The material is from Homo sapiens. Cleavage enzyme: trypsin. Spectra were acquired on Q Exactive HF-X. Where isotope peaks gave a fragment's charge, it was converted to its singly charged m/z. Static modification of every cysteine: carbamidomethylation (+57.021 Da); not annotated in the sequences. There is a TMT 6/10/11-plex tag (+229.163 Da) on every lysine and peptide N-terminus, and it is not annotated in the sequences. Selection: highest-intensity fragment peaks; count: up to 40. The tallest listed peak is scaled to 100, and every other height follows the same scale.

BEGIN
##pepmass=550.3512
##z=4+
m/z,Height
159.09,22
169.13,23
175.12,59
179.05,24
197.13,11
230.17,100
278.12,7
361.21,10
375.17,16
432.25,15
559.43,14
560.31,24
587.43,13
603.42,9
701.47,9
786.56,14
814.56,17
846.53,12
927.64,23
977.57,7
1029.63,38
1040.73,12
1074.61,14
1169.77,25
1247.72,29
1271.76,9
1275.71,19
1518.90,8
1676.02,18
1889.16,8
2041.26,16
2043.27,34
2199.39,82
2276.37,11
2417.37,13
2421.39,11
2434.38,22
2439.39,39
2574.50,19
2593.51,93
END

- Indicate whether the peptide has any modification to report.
  Modifications to report: none.

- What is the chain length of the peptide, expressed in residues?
  13 amino acid residues.

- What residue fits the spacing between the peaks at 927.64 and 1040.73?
  The spacing of 113.09 matches leucine or isoleucine (L/I), whose residue mass is 113.08.

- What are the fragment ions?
  y1 +R at 175.12, y3 +AK at 603.42, y7 at 1029.63, y9 +LE at 1271.76, b1 +K at 587.43, b2 +N at 701.47, b3 +L at 814.56, b4 +L at 927.64, b5 +L at 1040.73, b6 +E at 1169.77, a1 at 559.43, a3 at 786.56, whole tag at 230.17

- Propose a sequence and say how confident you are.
  KNLLLEPSLEAKR (99%)

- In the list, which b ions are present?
  b1, b2, b3, b4, b5 and b6.

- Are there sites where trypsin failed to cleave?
  Yes, 2; the enzyme did not cut after K1 and K12.

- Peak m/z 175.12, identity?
  The peak at m/z 175.12 is the ion y1, which here means the last residue (R), charge 1+.